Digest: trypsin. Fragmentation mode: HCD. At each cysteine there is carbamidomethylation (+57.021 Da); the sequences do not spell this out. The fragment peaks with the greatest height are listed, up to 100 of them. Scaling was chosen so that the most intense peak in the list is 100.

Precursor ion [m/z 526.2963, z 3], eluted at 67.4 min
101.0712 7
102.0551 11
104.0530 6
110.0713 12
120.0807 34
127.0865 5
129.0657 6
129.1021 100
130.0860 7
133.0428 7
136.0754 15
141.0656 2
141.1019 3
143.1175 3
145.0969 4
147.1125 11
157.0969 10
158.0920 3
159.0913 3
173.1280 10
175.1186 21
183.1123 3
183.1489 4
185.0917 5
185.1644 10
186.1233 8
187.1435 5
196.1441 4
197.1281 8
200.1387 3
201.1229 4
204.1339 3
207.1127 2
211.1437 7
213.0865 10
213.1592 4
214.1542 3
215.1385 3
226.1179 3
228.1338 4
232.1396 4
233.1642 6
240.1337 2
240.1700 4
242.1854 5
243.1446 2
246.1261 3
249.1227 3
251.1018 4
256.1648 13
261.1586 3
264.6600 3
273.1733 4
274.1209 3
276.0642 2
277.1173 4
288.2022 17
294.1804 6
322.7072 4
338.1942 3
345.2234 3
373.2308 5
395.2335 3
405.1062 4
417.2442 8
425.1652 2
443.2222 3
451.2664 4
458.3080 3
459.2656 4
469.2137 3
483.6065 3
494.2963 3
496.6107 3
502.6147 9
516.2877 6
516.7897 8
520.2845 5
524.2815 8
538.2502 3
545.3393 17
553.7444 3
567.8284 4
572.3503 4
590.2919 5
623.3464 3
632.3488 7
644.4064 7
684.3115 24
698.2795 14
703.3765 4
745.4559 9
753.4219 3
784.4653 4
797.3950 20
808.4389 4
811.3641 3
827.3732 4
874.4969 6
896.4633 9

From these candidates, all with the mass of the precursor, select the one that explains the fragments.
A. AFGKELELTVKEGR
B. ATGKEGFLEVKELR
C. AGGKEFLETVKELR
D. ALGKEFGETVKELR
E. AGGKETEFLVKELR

Candidate C.

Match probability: 0.99
Fragment assignments:
ion	m/z
imm(F)	120.08
y1	175.12
y2	288.20
y4	545.34
imm(E)	102.06
y6	745.46
y13+++	502.61
y3	417.24
y10++	632.35
a2	101.07
y5	644.41
b2	129.07
y7	874.50
b6	590.29
p-H2O+++	520.28
y6++	373.23
y4++	273.17
b7	703.38
y9++	567.83
y5++	322.71
b5	443.22
a3	158.09
y10-H2O++	623.35
y13++	753.42
y8++	494.30
y12+++	483.61
y4-NH3++	264.66
internal GGK	243.14